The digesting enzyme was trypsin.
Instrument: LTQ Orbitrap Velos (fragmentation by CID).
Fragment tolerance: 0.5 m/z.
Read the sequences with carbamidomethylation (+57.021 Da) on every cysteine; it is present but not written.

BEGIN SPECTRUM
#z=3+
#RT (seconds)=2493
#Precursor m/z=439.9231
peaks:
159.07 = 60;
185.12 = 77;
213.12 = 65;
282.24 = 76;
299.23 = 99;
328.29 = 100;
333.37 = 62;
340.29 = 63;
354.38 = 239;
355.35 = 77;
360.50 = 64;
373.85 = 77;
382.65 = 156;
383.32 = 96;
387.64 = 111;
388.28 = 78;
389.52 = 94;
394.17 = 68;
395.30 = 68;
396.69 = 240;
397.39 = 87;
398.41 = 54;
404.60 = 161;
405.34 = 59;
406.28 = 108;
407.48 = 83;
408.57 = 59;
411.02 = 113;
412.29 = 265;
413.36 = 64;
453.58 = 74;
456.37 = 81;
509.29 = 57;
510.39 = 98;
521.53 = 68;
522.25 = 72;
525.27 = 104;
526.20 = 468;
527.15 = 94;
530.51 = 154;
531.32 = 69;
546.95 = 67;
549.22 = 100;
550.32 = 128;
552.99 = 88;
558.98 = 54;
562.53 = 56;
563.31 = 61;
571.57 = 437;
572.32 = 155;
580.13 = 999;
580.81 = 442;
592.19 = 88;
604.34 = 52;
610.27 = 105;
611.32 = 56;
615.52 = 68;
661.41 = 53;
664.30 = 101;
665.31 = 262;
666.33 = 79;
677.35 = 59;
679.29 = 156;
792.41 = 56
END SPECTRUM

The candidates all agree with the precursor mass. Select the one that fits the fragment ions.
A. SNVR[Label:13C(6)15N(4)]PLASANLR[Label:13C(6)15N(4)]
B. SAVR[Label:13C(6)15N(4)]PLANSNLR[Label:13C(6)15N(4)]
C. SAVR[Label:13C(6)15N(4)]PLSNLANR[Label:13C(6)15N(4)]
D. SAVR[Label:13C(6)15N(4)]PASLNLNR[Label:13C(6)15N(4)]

Final answer: D, SAVR[Label:13C(6)15N(4)]PASLNLNR[Label:13C(6)15N(4)]. Per candidate, the matched b and y ions number 9 for A, 10 for B, 9 for C and 17 for D.

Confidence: almost certain, 99%
Peaks accounted for: 580.13 is y10^2+, 526.20 is y4, 571.57 is y10-H2O^2+, 412.29 is y3, 396.69 is b8^2+, 354.38 is y9^3+, 679.29 is b7, 411.02 is y11^3+, 406.28 is b4-H2O, 299.23 is y2, 510.39 is b10^2+, 527.15 is y4 13C, 592.19 is b6, 185.12 is y1, 394.17 is y3-H2O, 413.36 is y3 13C, 340.29 is b7^2+, 159.07 is b2, 509.29 is y4-NH3, 792.41 is b8